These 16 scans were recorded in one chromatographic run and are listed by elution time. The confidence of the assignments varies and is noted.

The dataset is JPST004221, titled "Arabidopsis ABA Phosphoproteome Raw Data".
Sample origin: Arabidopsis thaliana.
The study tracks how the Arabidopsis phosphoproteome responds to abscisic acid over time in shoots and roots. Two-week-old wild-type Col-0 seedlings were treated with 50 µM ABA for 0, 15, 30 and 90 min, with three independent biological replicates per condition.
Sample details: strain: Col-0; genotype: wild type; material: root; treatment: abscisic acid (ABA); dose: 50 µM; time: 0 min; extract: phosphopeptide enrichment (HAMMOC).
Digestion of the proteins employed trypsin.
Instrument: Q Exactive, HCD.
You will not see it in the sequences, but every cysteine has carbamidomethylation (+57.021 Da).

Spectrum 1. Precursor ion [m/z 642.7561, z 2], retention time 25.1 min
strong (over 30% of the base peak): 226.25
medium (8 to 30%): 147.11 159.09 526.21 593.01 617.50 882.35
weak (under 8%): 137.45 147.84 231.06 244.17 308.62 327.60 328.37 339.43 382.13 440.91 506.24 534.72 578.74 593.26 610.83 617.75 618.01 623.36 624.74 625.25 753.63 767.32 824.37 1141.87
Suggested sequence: ESWDM(ox)NTEEK
Estimated confidence: 0.90
What each peak is:
- y1, 147.11
- W immonium, 159.09
- y4, 506.24
- y8-NH3^2+, 526.21
- y8^2+, 534.72
- y6, 767.32
- y7, 882.35

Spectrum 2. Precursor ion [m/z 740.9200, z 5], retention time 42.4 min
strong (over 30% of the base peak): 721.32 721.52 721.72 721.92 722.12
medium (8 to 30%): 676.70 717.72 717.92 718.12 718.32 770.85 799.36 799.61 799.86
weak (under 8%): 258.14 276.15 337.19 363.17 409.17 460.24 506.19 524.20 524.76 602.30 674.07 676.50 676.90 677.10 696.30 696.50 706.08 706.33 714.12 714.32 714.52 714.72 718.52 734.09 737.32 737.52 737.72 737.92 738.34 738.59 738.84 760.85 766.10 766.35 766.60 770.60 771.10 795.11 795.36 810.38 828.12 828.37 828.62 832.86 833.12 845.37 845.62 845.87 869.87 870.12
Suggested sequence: unassigned

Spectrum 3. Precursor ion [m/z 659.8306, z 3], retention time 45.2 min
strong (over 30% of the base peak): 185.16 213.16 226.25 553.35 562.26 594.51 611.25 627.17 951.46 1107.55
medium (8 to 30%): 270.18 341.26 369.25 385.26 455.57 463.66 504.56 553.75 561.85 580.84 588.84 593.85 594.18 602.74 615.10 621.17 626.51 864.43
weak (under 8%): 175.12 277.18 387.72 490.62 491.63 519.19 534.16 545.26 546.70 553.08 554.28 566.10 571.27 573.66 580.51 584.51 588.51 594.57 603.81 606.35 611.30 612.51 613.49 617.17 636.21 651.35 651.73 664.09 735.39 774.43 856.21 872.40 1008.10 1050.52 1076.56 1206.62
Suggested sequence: no reliable match

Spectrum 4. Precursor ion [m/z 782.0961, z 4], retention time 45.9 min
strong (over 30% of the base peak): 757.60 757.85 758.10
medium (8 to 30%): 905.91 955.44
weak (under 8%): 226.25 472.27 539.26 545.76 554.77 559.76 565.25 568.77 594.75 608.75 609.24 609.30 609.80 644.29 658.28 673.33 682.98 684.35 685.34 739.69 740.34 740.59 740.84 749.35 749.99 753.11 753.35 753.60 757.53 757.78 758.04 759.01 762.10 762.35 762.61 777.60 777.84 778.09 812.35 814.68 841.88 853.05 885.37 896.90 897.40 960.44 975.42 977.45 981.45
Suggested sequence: PAFRPDS(ph)GGGGHVQGERPNPGYGSESGYGR
Estimated confidence: 0.90
What each peak is:
- b4, 472.27
- y5, 539.26
- b12-H3PO4^2+, 559.76
- y11^2+, 565.25
- b12^2+, 608.75
- b13-H3PO4^2+, 609.30
- b13-H3PO4^2+ isotope, 609.80
- b13^2+, 658.28
- b14-H3PO4^2+, 673.33
- y19^3+, 682.98
- b6, 684.35
- y14-NH3^2+, 740.34
- y14-NH3^2+ isotope, 740.84
- precursor-H3PO4^4+, 757.60
- precursor-H3PO4^4+ isotope, 757.85
- precursor-H3PO4^4+ 2nd isotope, 758.10
- y23^3+, 759.01
- precursor-H2O^4+, 777.60
- precursor-NH3^4+, 777.84
- precursor-NH3^4+ isotope, 778.09
- y8, 812.35
- y24^3+, 814.68
- y16^2+, 841.88
- y26^3+, 885.37
- y17-H2O^2+, 896.90
- y17-NH3^2+, 897.40
- y17^2+, 905.91
- y18^2+, 955.44
- y9, 975.42
- b11-H3PO4, 981.45

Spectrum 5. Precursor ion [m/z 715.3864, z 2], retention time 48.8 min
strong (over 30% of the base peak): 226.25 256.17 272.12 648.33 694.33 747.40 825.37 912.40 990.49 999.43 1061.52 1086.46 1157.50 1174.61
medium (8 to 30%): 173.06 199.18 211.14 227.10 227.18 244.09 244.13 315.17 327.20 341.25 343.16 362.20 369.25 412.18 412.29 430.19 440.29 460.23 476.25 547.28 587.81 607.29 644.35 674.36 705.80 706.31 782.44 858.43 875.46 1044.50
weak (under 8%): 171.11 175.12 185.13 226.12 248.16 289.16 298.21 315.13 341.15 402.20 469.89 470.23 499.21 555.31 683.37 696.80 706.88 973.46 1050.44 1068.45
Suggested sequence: unassigned

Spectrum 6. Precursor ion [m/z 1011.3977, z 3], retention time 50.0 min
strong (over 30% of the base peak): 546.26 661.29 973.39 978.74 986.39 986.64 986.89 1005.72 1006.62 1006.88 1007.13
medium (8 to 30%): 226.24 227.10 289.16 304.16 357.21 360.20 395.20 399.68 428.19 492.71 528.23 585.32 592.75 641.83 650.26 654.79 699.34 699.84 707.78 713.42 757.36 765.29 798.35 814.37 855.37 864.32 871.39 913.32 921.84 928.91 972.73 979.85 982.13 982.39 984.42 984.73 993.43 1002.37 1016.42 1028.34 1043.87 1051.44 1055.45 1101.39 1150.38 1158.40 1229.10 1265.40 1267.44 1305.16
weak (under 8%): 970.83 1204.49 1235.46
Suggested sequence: DARDS(ph)FNDETFGSSDSTSEDRAEEER
Estimated confidence: 0.60
What each peak is:
- y2, 304.16
- y6^2+, 395.20
- y11^2+, 654.79
- precursor-H3PO4^3+, 978.74
- precursor-NH3^3+, 1005.72
- y18^2+, 1016.42
- y21^2+, 1204.49

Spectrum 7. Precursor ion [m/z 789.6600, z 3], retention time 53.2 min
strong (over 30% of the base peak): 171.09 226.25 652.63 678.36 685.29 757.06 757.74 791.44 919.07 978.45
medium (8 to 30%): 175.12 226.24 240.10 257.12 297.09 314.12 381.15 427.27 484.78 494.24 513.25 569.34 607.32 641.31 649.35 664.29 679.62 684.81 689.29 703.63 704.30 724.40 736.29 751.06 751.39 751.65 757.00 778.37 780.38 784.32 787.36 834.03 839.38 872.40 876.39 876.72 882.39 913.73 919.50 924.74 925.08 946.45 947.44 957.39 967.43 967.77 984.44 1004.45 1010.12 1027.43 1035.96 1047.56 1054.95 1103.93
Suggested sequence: not identified

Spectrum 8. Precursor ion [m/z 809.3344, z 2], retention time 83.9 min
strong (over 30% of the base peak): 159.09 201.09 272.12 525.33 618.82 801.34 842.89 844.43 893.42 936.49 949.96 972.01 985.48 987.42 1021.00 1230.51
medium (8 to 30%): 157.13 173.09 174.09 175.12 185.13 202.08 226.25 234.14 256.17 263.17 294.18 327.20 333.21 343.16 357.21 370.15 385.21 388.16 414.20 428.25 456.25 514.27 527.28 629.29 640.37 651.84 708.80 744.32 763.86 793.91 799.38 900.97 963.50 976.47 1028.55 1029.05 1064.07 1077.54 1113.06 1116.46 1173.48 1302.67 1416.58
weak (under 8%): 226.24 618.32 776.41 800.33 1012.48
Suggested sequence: NSWGGFKCSCSGDR
Estimated confidence: 0.75
What each peak is:
- W immonium, 159.09
- a2, 174.09
- y1, 175.12
- b2, 202.08
- b3-H2O, 370.15
- b3, 388.16
- y12^2+, 708.80
- precursor-H2O^2+, 800.33
- y9, 1116.46
- y10, 1173.48
- y11, 1230.51
- y12, 1416.58

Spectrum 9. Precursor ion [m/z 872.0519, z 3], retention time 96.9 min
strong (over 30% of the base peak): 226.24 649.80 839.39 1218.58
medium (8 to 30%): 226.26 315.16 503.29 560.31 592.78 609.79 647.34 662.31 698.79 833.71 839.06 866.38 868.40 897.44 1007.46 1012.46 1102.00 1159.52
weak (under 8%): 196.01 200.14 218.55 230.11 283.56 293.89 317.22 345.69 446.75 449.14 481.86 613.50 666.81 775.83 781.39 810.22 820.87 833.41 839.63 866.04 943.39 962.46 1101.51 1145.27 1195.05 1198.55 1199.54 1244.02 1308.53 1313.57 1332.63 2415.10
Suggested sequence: TQSSKPS(ph)FDIEDWDSYSGQTVR with an M+1 precursor
Estimated confidence: 0.90
What each peak is:
- b2, 230.11
- b6^2+, 315.16
- y4, 503.29
- y5, 560.31
- y6, 647.34
- precursor-H3PO4^3+, 839.06
- precursor-H3PO4^3+ isotope, 839.39
- precursor-NH3^3+, 866.04
- precursor-NH3^3+ isotope, 866.38
- y8, 897.44
- b8, 943.39
- y9, 1012.46
- y10, 1198.55
- y11, 1313.57

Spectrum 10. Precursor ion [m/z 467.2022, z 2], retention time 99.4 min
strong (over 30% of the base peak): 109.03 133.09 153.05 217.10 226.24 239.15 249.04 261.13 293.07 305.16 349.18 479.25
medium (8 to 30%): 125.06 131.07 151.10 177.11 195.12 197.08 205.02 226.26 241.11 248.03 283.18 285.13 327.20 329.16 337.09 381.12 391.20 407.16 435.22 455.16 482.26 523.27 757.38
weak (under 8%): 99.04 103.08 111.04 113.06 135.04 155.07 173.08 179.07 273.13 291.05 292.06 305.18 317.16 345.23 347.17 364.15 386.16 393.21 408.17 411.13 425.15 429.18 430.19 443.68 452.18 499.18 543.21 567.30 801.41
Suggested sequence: unidentified

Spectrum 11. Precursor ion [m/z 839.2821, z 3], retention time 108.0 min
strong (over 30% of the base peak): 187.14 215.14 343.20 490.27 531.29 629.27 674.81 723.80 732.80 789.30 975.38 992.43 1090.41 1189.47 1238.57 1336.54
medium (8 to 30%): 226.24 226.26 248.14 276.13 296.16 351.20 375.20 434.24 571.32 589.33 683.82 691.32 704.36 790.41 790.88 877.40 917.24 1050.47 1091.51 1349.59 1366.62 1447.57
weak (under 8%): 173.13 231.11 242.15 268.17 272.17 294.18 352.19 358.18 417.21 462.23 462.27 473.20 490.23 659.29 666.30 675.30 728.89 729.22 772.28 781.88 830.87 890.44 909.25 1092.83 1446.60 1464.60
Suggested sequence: unknown

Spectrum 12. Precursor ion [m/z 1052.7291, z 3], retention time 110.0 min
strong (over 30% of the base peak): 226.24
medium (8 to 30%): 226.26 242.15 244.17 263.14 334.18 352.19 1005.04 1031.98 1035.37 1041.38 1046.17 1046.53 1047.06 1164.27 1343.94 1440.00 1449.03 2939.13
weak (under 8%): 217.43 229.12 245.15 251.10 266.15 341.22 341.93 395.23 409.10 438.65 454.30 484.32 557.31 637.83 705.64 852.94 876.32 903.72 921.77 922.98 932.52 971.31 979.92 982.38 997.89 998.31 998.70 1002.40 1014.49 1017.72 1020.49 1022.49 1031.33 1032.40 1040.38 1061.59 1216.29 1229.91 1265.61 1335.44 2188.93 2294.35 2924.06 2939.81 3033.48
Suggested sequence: no reliable match

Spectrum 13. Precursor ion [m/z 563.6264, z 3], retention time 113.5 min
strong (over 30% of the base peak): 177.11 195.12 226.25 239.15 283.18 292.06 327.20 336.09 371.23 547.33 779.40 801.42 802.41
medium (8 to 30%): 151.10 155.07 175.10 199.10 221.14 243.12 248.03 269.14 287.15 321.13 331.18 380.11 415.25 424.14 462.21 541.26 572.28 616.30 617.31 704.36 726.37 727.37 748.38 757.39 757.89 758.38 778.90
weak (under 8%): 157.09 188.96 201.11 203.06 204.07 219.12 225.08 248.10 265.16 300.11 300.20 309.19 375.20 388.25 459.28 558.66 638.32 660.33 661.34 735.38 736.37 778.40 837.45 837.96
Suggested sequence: no reliable match

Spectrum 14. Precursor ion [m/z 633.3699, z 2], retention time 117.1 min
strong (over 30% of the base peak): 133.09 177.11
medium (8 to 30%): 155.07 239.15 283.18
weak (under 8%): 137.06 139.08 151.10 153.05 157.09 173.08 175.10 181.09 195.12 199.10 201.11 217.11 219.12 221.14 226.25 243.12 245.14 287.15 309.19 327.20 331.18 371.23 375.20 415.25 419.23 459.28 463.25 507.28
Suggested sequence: none found

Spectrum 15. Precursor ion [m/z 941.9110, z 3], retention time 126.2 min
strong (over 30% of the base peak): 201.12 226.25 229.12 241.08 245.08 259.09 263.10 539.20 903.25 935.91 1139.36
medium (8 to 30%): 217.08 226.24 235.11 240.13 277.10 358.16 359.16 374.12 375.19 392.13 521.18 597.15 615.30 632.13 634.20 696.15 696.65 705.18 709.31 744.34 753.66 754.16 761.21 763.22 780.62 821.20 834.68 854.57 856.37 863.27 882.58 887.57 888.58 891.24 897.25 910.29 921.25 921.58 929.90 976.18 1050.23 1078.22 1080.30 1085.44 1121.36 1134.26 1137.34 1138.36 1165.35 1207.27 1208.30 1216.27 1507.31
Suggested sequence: no peptide assigned

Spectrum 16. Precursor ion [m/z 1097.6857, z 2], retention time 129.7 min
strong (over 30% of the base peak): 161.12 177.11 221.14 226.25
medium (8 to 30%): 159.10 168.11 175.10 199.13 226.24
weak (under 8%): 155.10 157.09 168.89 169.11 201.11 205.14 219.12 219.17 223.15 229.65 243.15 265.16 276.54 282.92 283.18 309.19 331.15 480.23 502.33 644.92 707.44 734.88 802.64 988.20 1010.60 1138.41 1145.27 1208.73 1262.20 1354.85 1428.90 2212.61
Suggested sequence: unidentified